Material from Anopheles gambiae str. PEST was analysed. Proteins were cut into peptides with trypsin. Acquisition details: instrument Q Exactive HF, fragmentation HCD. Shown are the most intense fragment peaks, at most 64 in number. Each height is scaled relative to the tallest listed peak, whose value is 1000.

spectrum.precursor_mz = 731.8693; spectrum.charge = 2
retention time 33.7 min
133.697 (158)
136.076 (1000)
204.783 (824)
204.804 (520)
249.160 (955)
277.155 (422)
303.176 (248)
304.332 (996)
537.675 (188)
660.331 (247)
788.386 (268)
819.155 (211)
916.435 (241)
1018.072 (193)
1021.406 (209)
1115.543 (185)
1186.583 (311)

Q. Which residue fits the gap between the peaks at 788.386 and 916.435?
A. They sit 128.049 apart, and that matches glutamine (Q) (residue mass 128.059).

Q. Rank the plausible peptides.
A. YLAAQQQVEEQR
Confidence: confident
Alternatives: none found

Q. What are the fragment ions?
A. {"303.176": "y2", "660.331": "y5", "788.386": "y6", "916.435": "y7", "1115.543": "y9", "1186.583": "y10", "277.155": "b2", "249.160": "a2", "136.076": "Y immonium"}

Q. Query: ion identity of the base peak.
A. The signal at m/z 136.076 corresponds to Y immonium, namely the immonium ion of tyrosine.

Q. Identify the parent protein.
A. Uncharacterized protein (A0A1S4GYA3), residues 445 to 456 (other genes whose proteins hold it: 1).

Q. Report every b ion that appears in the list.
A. b2.